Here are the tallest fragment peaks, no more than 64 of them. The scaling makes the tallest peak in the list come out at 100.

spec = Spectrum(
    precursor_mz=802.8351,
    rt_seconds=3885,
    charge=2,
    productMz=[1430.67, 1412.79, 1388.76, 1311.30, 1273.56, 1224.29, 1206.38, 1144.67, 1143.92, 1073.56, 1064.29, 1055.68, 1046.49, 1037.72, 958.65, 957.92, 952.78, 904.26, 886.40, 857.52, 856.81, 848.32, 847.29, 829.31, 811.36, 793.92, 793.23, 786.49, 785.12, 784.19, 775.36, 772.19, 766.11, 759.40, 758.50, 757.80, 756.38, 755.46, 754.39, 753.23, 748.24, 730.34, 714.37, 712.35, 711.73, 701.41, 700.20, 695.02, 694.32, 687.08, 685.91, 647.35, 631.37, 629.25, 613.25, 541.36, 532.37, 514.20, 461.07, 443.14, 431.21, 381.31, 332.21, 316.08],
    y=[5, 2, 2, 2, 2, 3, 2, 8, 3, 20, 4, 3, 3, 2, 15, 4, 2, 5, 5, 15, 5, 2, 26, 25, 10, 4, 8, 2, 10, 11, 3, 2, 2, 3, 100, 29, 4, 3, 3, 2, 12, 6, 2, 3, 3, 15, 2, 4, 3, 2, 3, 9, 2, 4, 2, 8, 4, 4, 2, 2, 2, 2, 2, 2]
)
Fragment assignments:
381.31	y3
541.36	y4
701.41	y5
758.50	y6
857.52	y7
958.65	y8
1073.56	y9
1144.67	y10
1273.56	y11
1388.76	y12
695.02	y12²⁺
332.21	b3
461.07	b4
532.37	b5
647.35	b6
748.24	b7
847.29	b8
904.26	b9
1064.29	b10
1055.68	y9-H2O
443.14	b4-H2O
514.20	b5-H2O
629.25	b6-H2O
730.34	b7-H2O
829.31	b8-H2O
886.40	b9-H2O
1046.49	b10-H2O
793.92	p-H2O²⁺
848.32	b8 isotope
Possible sequences:
1) SEDEADTVGC(cam)C(cam)SLR(+6), probability 0.99
Monoisotopic mass: 1603.6550 Da
Mass error: +0.4 ppm
Bonds covered: 10 of 13
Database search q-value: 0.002
Residues whose order the peaks leave open: S1-E2, S12-R14

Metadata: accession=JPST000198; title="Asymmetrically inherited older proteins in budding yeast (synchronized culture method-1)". Sample species: Saccharomyces cerevisiae. Sample conditions: material: daughter cells; treatment: alpha-factor synchronization; time: one cell cycle after G1 release; fraction: fraction 1. Peptides were produced with trypsin as the protease. The data come from LTQ Orbitrap. The fragment scans are low resolution (about ±0.5 m/z).